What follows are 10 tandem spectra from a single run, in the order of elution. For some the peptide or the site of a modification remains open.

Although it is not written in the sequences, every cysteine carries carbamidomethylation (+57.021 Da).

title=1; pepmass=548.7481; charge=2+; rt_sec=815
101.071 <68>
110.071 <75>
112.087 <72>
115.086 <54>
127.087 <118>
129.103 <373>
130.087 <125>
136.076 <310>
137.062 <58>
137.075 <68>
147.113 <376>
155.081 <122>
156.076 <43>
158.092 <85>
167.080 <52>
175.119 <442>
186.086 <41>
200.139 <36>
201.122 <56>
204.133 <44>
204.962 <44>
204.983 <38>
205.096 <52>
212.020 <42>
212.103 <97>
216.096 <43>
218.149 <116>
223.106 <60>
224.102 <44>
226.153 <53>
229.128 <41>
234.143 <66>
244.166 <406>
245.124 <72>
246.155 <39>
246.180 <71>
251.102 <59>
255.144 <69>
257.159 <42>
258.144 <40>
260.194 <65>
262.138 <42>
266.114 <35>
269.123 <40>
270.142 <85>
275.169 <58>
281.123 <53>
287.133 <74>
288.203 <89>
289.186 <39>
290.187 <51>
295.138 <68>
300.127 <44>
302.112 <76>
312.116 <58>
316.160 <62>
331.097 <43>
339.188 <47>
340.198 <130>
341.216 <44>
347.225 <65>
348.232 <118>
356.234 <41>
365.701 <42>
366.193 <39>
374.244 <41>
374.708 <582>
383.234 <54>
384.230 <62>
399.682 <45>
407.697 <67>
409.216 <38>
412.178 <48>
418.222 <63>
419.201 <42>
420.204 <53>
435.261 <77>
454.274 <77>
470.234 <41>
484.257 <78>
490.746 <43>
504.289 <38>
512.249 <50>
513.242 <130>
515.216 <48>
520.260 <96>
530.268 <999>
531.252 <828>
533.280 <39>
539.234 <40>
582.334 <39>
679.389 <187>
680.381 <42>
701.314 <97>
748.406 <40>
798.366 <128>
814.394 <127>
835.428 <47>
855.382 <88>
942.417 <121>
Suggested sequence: no peptide assigned

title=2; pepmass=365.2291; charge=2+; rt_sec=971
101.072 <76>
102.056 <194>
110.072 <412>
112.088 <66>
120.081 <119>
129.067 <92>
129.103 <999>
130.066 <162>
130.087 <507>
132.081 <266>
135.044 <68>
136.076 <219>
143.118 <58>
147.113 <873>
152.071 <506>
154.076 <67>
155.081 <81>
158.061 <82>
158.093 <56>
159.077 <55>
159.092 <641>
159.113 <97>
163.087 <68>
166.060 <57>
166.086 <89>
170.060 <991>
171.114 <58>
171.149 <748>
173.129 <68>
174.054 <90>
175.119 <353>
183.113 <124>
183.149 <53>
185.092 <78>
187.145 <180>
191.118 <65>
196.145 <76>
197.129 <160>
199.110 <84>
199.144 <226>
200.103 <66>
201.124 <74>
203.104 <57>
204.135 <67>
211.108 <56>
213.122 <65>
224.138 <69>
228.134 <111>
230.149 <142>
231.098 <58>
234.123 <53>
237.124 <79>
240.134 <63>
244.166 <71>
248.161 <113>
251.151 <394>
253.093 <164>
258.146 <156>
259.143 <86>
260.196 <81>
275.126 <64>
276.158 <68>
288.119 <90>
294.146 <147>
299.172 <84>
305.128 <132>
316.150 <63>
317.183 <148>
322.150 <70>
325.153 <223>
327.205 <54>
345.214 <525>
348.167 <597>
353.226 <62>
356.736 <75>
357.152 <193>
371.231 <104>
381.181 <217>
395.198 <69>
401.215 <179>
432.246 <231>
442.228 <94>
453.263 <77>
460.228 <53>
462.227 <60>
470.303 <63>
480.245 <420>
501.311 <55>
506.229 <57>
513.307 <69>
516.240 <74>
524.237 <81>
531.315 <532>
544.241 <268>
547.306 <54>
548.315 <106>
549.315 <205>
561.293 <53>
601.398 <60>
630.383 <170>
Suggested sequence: VVVSPTK (fairly high)
Cleavages seen: 6 of 6
Residues the ladder does not order: none
Fragment assignments: 147.113 y1; 248.161 y2; 345.214 y3; 432.246 y4; 531.315 y5; 630.383 y6; 199.144 b2; 129.103 y1-H2O; 130.087 y1-NH3; 230.149 y2-H2O; 327.205 y3-H2O; 513.307 y5-H2O; 171.149 a2

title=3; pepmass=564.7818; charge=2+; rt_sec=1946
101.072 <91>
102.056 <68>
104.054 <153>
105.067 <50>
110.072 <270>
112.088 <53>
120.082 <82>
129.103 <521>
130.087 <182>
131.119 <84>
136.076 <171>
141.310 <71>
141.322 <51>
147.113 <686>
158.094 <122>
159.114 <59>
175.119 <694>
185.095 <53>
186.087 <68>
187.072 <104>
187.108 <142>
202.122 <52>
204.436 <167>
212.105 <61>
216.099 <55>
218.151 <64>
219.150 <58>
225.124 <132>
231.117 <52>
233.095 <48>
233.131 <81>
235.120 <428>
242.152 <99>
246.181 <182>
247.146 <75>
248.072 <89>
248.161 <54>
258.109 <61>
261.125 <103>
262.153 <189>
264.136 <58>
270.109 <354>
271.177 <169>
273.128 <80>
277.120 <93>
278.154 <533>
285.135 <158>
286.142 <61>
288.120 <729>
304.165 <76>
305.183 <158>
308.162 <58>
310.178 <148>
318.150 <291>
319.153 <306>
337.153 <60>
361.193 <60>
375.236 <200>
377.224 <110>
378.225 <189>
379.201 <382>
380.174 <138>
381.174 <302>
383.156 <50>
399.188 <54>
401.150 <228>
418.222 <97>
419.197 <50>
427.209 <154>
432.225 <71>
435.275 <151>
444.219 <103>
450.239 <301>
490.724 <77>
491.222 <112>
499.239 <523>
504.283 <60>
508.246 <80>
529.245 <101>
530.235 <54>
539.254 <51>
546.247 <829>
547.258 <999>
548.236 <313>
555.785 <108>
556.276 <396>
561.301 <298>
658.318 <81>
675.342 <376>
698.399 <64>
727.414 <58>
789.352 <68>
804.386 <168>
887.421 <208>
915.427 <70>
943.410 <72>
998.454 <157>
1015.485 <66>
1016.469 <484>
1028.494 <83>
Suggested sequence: unassigned

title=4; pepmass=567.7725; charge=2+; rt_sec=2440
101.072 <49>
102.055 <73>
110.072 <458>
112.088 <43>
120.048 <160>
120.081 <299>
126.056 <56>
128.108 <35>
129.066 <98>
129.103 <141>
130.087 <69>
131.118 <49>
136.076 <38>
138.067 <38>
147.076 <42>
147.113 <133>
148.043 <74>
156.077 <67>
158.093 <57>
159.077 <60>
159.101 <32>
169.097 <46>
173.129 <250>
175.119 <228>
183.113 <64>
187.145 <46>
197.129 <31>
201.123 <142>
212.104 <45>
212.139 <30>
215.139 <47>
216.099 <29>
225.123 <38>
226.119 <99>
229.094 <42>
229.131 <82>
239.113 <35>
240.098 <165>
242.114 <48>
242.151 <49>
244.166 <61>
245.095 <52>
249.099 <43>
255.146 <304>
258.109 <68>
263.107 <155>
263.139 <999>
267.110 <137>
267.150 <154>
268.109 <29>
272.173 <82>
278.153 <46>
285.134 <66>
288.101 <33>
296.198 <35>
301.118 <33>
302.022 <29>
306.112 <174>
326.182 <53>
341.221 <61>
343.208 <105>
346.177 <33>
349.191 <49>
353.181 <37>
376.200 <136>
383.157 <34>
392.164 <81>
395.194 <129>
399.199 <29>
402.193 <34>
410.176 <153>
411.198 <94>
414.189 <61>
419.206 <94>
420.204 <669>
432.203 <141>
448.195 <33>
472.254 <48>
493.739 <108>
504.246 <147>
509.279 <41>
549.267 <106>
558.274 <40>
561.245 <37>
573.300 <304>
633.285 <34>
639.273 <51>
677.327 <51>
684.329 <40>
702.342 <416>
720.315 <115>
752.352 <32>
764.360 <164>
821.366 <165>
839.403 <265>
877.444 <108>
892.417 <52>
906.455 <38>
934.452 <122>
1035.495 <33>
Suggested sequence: FFHETEAPR isolated at M+1 (fairly high)
Cleavages seen: 8 of 8
Residues the ladder does not order: none
Fragment assignments: 175.119 y1; 272.173 y2; 343.208 y3; 472.254 y4; 573.300 y5; 702.342 y6; 839.403 y7; 420.204 y7++; 493.739 y8++; 432.203 b3; 561.245 b4; 158.093 y1-NH3; 255.146 y2-NH3; 326.182 y3-NH3; 684.329 y6-H2O; 411.198 y7-H2O++; 414.189 b3-H2O; 267.150 a2; 102.055 imm E; 110.072 imm H; 112.088 imm R-NH3; 120.081 imm F
Probably mixed in: VTLTSEEEAR [z=2] - 201.123 b2; 633.285 y5; 720.315 y6; 821.366 y7; 934.452 y8; 1035.495 y9

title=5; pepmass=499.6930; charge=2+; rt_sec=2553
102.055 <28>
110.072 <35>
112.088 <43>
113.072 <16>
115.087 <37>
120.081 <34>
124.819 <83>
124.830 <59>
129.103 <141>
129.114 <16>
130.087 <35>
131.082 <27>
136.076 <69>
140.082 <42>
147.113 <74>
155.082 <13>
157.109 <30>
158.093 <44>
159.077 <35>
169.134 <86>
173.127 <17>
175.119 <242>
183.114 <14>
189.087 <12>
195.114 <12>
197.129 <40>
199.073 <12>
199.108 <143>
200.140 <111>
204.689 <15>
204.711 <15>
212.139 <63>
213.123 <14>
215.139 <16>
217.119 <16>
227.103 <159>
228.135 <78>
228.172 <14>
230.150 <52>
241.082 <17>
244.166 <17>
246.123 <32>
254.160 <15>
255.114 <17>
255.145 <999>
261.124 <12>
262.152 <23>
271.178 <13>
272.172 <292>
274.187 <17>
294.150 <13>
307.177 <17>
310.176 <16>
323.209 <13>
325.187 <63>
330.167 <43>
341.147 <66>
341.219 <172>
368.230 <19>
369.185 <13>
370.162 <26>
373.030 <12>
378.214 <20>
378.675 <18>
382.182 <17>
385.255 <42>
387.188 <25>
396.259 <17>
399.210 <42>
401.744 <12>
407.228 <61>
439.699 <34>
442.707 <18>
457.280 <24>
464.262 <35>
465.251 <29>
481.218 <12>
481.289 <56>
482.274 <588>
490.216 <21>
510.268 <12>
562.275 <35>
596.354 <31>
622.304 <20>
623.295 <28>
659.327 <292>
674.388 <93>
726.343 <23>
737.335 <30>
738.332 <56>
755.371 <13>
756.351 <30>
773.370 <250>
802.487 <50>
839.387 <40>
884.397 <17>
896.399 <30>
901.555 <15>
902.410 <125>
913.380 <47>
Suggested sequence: unassigned

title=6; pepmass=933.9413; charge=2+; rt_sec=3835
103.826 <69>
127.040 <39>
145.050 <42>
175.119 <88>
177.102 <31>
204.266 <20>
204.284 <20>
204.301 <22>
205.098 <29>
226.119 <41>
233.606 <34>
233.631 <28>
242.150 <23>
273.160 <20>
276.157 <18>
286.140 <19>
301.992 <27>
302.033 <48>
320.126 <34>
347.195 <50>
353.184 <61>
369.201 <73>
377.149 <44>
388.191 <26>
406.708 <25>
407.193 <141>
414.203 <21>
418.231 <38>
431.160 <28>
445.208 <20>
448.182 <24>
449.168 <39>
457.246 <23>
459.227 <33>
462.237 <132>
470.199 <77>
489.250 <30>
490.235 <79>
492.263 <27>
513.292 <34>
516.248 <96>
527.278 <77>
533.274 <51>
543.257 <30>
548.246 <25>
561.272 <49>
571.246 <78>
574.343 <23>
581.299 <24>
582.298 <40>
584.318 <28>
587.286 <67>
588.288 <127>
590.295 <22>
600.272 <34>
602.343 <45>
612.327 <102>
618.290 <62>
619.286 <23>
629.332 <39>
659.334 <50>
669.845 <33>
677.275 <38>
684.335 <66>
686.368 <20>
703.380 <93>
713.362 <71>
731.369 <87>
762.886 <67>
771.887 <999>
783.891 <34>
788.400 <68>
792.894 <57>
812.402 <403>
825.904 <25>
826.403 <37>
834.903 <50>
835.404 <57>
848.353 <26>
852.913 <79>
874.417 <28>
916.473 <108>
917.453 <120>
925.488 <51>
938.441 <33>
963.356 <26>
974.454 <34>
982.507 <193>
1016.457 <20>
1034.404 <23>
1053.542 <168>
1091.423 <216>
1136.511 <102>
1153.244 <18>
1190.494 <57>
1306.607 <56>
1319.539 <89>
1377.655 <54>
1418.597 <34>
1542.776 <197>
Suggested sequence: none found

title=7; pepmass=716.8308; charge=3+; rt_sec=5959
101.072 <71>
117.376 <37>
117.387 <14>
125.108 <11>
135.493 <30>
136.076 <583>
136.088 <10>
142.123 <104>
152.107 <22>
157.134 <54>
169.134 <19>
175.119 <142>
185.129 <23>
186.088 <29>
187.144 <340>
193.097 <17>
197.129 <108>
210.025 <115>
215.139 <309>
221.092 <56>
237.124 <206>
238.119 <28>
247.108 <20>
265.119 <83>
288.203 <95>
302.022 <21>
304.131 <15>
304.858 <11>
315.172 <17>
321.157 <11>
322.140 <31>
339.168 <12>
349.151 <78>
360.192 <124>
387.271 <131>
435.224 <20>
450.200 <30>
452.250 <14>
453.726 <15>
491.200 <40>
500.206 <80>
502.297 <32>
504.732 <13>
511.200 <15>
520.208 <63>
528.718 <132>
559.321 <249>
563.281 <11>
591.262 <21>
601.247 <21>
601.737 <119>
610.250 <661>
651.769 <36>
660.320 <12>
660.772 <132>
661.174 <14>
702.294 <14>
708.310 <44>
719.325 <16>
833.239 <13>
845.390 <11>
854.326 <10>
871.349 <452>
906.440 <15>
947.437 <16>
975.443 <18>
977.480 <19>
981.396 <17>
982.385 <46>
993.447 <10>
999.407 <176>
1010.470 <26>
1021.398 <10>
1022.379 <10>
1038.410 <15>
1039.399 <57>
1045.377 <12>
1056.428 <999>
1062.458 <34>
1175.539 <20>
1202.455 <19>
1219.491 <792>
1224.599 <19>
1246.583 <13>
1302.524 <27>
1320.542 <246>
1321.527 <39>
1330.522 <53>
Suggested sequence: none found

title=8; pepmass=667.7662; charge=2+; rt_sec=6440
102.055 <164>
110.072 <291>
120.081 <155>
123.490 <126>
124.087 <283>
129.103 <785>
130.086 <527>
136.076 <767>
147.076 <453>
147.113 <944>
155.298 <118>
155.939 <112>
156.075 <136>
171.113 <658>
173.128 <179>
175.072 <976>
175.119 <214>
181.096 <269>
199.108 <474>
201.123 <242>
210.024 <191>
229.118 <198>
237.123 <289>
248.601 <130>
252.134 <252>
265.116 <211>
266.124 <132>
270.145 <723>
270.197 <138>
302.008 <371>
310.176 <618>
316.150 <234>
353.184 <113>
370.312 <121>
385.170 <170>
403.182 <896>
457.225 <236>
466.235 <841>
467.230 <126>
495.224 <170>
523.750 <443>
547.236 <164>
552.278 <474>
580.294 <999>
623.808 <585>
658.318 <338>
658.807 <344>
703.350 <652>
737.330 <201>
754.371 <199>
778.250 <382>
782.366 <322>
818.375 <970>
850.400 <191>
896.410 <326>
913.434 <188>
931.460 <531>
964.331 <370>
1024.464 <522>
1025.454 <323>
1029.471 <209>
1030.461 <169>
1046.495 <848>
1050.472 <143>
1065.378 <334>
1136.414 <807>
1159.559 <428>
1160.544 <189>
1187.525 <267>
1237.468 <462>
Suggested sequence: unknown

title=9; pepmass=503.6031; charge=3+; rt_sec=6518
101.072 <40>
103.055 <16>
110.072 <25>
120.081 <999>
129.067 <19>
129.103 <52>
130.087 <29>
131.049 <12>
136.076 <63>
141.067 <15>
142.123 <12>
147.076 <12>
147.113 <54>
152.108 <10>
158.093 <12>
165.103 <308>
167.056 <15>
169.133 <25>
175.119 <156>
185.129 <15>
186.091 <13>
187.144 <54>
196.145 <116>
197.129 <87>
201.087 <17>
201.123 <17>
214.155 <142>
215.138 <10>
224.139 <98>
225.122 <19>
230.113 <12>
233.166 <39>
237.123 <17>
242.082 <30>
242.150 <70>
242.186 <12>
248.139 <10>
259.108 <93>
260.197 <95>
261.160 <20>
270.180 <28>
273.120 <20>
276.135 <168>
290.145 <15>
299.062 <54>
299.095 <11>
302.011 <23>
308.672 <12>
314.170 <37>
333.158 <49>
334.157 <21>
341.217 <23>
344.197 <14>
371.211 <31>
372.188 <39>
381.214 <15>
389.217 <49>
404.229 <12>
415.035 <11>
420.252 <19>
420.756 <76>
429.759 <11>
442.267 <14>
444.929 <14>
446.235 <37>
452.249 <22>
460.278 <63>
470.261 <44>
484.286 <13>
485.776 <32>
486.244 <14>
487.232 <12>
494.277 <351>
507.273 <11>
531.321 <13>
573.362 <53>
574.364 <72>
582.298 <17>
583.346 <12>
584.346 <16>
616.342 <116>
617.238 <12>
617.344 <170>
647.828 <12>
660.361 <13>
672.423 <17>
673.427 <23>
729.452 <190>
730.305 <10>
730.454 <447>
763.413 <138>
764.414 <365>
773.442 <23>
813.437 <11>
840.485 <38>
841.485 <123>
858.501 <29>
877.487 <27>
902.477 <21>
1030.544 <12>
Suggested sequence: unassigned

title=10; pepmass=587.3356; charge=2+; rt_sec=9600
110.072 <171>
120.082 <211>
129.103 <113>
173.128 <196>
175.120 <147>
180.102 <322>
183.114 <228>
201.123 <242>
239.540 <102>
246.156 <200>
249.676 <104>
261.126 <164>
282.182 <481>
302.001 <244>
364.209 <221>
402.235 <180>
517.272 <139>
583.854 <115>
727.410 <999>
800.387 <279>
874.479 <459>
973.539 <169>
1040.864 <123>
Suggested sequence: VTVFPIGIGDR (fairly high)
Cleavages seen: 5 of 10
Residues the ladder does not order: V1-T2, P5-I6, G7-D10
Fragment assignments: 175.120 y1; 517.272 y5; 727.410 y7; 364.209 y7++; 874.479 y8; 973.539 y9; 201.123 b2; 183.114 b2-H2O; 282.182 b3-H2O; 173.128 a2; 120.082 imm F

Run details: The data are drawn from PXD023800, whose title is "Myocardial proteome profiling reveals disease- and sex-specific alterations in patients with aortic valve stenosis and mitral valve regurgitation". Sampled organism(s): Homo sapiens. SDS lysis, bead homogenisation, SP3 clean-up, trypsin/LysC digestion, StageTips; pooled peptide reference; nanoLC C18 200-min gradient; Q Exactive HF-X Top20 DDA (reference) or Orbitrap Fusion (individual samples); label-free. The sample: run type: pooled QC; method: Q Exactive HF-X, label-free data-dependent acquisition, unfractionated. Protease: trypsin. The data were collected using HCD fragmentation.